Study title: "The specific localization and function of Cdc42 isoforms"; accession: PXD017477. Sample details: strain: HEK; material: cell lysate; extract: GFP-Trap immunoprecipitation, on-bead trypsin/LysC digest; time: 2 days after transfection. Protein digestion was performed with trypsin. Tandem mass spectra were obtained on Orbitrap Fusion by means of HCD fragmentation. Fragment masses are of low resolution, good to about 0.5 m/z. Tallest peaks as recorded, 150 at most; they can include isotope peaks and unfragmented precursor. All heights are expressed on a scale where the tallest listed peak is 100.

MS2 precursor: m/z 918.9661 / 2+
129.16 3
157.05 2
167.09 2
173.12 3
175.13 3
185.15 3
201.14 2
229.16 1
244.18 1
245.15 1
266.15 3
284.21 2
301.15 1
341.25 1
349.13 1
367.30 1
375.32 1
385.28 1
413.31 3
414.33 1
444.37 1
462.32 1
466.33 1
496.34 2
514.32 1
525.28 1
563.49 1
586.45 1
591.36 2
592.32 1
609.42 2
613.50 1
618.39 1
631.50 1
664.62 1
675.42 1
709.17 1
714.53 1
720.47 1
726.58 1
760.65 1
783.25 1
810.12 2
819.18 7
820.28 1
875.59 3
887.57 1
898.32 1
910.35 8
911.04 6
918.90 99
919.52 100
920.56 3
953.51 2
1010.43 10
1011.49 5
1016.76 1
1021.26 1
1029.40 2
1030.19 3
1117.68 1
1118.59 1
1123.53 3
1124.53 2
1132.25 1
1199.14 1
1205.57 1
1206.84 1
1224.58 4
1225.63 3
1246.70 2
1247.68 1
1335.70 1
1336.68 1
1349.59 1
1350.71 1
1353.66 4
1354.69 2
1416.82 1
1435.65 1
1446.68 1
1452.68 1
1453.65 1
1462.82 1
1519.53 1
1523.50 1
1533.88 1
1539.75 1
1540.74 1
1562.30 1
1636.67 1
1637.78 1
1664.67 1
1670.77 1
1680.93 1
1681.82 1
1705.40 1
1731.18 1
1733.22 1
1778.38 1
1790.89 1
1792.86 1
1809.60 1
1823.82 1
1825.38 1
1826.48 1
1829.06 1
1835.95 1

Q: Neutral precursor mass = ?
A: Taking the proton mass 1.00728 off the m/z and then multiplying by 2 gives 1835.918 Da.

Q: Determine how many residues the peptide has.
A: 15 residues.

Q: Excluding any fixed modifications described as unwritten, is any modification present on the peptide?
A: No, nothing to report.

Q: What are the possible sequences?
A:
  RFSAEELESWNLLSR	high, 99%

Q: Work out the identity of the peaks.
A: a1 at 129.16, y1-H2O at 157.05, y1 at 175.13, y2-H2O at 244.18, y2-NH3 at 245.15, y3 at 375.32, b4-H2O at 444.37, b4 at 462.32, b9++ at 525.28, b5 at 591.36, b10++ at 618.39, b11++ at 675.42, b6 at 720.47, y7 at 875.59, parent-H2O++ at 910.35, y9 at 1117.68, y9 M+1 at 1118.59, y10 at 1246.70, y10 M+1 at 1247.68, b11 at 1349.59, b11 M+1 at 1350.71, y12 at 1446.68, b12 at 1462.82, y13 at 1533.88, y14 at 1680.93, y14 M+1 at 1681.82

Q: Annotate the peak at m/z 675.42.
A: The peak at m/z 675.42 comes from b11++, that is, the first 11 residues (RFSAEELESWN), charge 2+.

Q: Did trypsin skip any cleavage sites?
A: 1, located after R1.